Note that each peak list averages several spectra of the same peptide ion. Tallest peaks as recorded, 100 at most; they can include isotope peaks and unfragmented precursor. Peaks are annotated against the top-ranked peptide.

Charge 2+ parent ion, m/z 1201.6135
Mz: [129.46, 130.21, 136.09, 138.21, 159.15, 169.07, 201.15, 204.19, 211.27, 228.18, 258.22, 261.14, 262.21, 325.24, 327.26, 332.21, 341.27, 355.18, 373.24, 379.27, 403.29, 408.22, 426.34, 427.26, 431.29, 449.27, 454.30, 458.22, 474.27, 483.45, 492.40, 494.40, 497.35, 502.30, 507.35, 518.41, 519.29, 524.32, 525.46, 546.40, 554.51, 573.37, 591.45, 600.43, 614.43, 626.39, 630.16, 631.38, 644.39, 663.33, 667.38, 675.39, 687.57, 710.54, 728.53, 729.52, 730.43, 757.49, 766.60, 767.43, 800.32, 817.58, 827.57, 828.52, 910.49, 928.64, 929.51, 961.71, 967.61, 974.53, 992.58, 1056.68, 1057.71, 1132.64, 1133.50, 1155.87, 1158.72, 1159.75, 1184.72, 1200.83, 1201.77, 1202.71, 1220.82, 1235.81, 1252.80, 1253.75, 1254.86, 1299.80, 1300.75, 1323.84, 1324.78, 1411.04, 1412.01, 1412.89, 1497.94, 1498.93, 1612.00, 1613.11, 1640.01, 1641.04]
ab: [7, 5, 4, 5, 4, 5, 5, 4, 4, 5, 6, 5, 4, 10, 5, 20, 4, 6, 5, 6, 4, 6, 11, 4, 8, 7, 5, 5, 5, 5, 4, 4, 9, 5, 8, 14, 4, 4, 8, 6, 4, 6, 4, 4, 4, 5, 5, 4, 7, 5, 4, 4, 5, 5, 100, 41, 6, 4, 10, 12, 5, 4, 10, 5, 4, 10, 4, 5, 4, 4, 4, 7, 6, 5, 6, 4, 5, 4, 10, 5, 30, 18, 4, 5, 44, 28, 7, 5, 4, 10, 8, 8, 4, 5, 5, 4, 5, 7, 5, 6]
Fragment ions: {"332.21": "y(4)", "518.41": "y(6) +SV", "728.53": "y(8) +PL", "827.57": "y(9) +V", "928.64": "y(10) +T", "1056.68": "y(11) +Q", "1155.87": "y(12) +V", "1252.80": "y(13) +P", "1323.84": "y(14) +A", "1411.04": "y(15) +S", "1497.94": "y(16) +S", "1612.00": "y(17) +N", "449.27": "b(4)", "591.45": "b(6) +AA", "992.58": "b(10)", "130.21": "y(1)-17", "201.15": "y(2)-17", "258.22": "y(3)-17", "614.43": "y(7)-17", "710.54": "y(8)-18", "1235.81": "y(13)-17", "502.30": "b(5)-18", "573.37": "b(6)-18", "644.39": "b(7)-18", "974.53": "b(10)-18", "1132.64": "b(12)-18", "1133.50": "b(12)-17", "492.40": "a(5)", "431.29": "y(5) or b(4)-18", "519.29": "y(6)+i", "729.52": "y(8)+i", "828.52": "y(9)+i", "929.51": "y(10)+i", "1057.71": "y(11)+i", "1253.75": "y(13)+i", "1324.78": "y(14)+i", "1412.01": "y(15)+i", "1498.93": "y(16)+i"}
Best hit: FSVDAAAENSSAPVQTVPLSVGGAK, 0.99
Modified residues: none | Molecular formula: C104H168N28O37 | Order taken from the database: F1-D4, A7-E8, P18-L19, S20-V21, G22-K25

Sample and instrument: The sample derives from Zea mays. Fragmentation technique: HCD. Fragment m/z values are accurate only to about 0.5.